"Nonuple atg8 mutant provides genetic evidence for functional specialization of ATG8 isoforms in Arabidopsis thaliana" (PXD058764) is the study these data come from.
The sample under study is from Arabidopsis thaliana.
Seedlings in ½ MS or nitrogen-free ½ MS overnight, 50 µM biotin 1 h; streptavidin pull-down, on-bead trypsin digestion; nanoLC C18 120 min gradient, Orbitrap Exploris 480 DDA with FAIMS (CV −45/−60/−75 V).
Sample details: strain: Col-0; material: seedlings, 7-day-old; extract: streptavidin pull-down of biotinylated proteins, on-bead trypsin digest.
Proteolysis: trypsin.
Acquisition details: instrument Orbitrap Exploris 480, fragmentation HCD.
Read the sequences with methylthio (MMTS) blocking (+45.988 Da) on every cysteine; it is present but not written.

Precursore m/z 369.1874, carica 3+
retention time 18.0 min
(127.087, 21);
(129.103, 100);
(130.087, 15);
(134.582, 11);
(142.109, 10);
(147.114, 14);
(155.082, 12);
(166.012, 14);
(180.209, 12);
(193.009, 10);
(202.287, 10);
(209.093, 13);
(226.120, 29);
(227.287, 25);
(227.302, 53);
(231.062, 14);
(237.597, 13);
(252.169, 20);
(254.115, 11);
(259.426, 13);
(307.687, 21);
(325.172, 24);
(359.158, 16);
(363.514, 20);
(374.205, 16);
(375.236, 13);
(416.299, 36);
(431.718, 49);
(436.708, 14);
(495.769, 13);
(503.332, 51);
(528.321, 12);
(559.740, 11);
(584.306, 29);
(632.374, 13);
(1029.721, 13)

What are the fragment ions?
129.103 [y1-18], 130.087 [y1-17], 147.114 [y1], 226.120 [b2-18], 231.062 [internal-DD], 237.597 [b4^2], 252.169 [y4^2], 307.687 [y5-18^2], 359.158 [b3], 363.514 [precursor-17^3], 374.205 [y6^2], 416.299 [y3], 431.718 [y7^2], 495.769 [y8^2], 503.332 [y4], 632.374 [y5]

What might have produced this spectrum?
DKDDESLRK
ID confidence: confident